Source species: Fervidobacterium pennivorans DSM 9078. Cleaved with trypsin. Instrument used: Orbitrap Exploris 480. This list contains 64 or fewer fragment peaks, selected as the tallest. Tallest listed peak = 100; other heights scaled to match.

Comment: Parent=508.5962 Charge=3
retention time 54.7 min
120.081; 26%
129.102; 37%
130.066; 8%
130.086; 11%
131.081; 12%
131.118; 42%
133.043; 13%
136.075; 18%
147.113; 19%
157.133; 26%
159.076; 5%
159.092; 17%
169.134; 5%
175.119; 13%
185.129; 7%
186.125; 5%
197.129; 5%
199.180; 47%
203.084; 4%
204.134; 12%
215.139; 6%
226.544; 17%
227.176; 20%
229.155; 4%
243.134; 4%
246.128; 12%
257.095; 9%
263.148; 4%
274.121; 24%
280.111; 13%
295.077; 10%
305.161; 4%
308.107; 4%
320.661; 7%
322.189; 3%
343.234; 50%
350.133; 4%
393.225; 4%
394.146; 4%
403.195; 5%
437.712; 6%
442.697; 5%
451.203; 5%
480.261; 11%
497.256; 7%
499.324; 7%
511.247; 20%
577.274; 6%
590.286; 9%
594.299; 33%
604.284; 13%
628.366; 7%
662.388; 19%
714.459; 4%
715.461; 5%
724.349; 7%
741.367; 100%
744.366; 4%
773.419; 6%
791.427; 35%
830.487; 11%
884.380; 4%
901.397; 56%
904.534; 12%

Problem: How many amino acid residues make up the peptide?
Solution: Length: 12 residues.

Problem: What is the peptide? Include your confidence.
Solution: RPRDDAYFWLGK
Probability: 99%

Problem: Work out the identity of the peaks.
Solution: 120.08 = imm(F), 129.10 = y1-H2O, 130.09 = y1-NH3, 136.08 = imm(Y), 147.11 = y1, 159.09 = imm(W), 186.13 = y2-H2O, 204.13 = y2, 263.15 = b4 2+, 320.66 = b5 2+, 437.71 = b7 2+, 511.25 = b8 2+, 604.28 = b9 2+
Apparently also in the isolation window: IC[Carbamidomethyl]FNSAFR [z=2] - 175.12 = y1, 274.12 = b2, 322.19 = y2, 393.23 = y3, 594.30 = y5, 741.37 = y6, 901.40 = y7